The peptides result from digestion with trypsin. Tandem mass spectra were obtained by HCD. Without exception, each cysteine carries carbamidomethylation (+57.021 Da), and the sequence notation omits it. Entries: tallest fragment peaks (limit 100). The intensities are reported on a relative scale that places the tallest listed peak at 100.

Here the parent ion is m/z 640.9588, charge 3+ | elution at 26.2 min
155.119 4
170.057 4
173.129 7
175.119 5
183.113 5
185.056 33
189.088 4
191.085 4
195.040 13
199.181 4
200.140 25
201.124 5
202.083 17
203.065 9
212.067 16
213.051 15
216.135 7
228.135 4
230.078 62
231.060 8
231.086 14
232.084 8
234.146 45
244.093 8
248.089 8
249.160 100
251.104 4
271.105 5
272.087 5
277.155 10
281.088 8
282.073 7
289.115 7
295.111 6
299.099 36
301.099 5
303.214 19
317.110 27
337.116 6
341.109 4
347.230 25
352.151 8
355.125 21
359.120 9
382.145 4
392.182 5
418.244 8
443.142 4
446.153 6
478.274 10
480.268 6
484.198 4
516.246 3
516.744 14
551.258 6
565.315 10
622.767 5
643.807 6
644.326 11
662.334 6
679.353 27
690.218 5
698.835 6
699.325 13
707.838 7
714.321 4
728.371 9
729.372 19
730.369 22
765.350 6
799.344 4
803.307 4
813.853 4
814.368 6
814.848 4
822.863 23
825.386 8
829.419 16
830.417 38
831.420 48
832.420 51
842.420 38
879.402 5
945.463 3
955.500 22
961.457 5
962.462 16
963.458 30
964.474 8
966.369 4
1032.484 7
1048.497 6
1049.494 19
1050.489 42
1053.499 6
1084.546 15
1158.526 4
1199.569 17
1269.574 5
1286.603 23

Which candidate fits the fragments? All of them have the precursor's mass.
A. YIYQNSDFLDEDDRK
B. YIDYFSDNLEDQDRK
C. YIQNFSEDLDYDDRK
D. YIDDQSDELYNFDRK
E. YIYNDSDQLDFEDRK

Option D. Match counts for b and y ions: 5 for A, 7 for B, 5 for C, 17 for D and 5 for E.

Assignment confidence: high, 99%
Fragment matches:
ion	m/z
a2	249.160
b2	277.155
y2	303.214
internal DDQ	359.120
b3	392.182
y3	418.244
internal DDQS	446.153
y4	565.315
y10^2+	643.807
y5-17	662.334
y5	679.353
y11-18^2+	698.835
y11-17^2+	699.325
y11^2+	707.838
y12^2+	765.350
y13-18^2+	813.853
y13^2+	822.863
y6-17	825.386
y6	842.420
y14^2+	879.402
y7	955.500
b8	966.369
y8	1084.546
y9	1199.569
y10-17	1269.574
y10	1286.603